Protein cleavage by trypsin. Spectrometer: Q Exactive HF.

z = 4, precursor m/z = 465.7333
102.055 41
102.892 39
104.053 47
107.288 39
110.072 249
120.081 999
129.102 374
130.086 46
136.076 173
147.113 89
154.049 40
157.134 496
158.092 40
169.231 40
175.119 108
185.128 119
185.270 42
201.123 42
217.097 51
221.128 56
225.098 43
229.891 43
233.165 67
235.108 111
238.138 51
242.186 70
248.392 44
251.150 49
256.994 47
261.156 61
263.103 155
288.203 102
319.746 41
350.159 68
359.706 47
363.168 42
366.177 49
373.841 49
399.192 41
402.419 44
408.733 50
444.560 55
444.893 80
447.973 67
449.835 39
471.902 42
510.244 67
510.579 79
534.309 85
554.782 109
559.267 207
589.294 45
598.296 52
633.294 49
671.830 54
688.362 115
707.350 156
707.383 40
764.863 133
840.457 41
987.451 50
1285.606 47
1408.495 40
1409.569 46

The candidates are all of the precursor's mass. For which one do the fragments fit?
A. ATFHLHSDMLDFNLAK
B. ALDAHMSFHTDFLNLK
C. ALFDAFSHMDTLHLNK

Result: C, ALFDAFSHMDTLHLNK. The counts of b and y ions that match are 3 for A, 3 for B and 12 for C.

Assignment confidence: almost certain, 99%
Peak identities: 104.053 = immonium M | 110.072 = immonium H | 120.081 = immonium F | 129.102 = y1-H2O | 130.086 = y1-NH3 | 147.113 = y1 | 157.134 = a2 | 185.128 = b2 | 217.097 = internal-FS-H2O | 225.098 = internal-SH | 235.108 = internal-FS | 251.150 = internal-LH | 261.156 = y2 | 263.103 = internal-FD | 447.973 = y15++++ | 471.902 = y12+++ | 510.244 = y13+++ | 510.579 = y13+++ isotope | 554.782 = y9++ | 559.267 = y14+++ | 589.294 = y10-H2O++ | 598.296 = y10++ | 671.830 = y11++ | 707.350 = y12++ | 764.863 = y13++ | 840.457 = y7